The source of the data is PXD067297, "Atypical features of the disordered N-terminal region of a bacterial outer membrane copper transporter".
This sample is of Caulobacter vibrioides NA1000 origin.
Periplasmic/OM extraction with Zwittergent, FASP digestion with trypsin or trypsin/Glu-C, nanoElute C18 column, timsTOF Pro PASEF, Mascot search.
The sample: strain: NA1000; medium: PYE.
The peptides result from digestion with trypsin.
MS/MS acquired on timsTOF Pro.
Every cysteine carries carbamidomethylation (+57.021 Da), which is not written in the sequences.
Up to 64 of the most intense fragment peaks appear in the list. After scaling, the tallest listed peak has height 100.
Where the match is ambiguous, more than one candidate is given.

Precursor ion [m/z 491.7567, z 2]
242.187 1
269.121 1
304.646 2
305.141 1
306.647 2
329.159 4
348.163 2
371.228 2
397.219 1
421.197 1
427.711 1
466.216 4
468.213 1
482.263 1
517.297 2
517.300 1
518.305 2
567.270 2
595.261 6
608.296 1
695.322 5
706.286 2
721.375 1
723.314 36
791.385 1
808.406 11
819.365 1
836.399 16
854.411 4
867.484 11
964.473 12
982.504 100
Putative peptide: DGRHEQLK (99%)
Formula: C40H67N15O14; Theoretical neutral mass: 981.4992 Da; Bond coverage: 6 of 7; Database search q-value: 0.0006; Protein match: Imidazolonepropionase related amidohydrolase (CCNA_02051, A0A0H3C8U8); Residues: 427-434; Protein's organism: Caulobacter vibrioides; Observed mass: 981.499 Da
Peak labels: 242.187 y2-H2O, 329.159 b3, 371.228 y3-NH3, 397.219 y6-NH3²⁺, 466.216 b4, 517.297 y4, 595.261 b5, 695.322 a6, 706.286 b6-NH3, 723.314 b6, 808.406 a7, 819.365 b7-NH3, 836.399 b7, 867.484 y7, 982.504 prec